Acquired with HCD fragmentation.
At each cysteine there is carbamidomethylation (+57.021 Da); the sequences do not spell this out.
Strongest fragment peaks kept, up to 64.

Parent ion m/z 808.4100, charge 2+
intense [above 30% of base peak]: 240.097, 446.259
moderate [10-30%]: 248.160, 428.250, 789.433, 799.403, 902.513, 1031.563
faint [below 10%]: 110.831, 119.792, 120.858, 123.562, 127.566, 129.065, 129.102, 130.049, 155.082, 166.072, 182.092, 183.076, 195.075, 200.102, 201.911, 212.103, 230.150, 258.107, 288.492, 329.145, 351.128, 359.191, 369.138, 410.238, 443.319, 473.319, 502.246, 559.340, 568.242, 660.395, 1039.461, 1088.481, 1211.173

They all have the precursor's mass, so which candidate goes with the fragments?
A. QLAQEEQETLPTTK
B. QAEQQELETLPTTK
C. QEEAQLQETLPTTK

Option B, QAEQQELETLPTTK. Matches (b and y ions) = 5 for A, 9 for B and 6 for C.

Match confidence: near certain
Marked peaks: {"248.160": "y2", "446.259": "y4", "559.340": "y5", "660.395": "y6", "789.433": "y7", "902.513": "y8", "1031.563": "y9", "200.102": "b2", "329.145": "b3", "129.102": "y1-H2O", "230.150": "y2-H2O", "428.250": "y4-H2O", "182.092": "b2-H2O", "183.076": "b2-NH3", "568.242": "b5-NH3", "1039.461": "b9-H2O", "799.403": "precursor-H2O++", "240.097": "internal-EQ-H2O", "258.107": "internal-EQ"}